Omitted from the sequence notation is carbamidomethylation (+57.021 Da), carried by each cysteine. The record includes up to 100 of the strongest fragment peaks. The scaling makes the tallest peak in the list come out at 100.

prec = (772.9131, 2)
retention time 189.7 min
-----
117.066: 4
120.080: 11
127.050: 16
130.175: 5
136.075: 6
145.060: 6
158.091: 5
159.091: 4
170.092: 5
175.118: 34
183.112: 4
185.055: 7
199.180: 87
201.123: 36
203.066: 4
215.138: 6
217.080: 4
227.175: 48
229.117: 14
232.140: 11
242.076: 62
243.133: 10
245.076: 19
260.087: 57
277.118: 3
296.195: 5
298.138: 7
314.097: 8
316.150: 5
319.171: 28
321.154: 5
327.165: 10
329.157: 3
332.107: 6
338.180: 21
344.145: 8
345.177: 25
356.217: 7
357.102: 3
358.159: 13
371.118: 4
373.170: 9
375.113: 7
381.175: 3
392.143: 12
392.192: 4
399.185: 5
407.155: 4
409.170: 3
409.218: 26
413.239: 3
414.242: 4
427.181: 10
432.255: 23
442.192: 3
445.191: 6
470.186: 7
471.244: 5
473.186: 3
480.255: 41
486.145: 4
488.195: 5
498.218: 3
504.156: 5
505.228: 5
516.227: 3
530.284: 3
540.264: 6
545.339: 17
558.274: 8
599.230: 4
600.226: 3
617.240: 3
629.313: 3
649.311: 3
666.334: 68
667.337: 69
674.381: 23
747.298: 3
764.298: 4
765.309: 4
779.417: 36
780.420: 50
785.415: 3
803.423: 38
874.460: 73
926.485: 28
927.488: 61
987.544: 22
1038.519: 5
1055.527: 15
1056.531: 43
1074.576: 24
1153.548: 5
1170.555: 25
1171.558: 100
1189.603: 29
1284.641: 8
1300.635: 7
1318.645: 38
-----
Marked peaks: y1 +R 175.118, y2 +G 232.140, y3 +S 319.171, y4 +L 432.255, y5 +I 545.339, y6 +E 674.381, y7 +E 803.423, y8 +A 874.460, y9 +L 987.544, y10 +S 1074.576, y11 +D 1189.603, y12 +E 1318.645, b2 +LL 227.175, b3 +E 356.217, b4 +D 471.244, b5 +S 558.274, y1-NH3 158.091, y4-H2O 414.242, y7-H2O 785.415, y12-H2O 1300.635, b5-H2O 540.264, a2 199.180, a5 530.284, int. DSL-H2O 298.138, int. EDS-H2O 314.097, int. DSL 316.150, int. EDS 332.107, int. LED 358.159, int. LEDS 445.191
Candidate: LLEDSLAEEILSGR
Confidence in the match: 99%
Modified residues: none | Chemical formula: C66H113N17O25 | Intensity explained: 35% | Bond coverage: 12 of 13 | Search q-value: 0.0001 | Precursor neutral mass: 1543.812 Da

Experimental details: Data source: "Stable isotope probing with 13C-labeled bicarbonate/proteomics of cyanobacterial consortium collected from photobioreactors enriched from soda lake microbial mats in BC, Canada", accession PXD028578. Conditions of this sample: organism: cyanobacterial consortium (Candidatus Phormidium alkaliphilum with heterotrophic bacteria); material: cell pellet; treatment: 13C-bicarbonate (2% 13C); setting: stirred photobioreactor, 16:8 h light:dark. The enzyme used for digestion was trypsin. These are HCD spectra acquired on Q Exactive.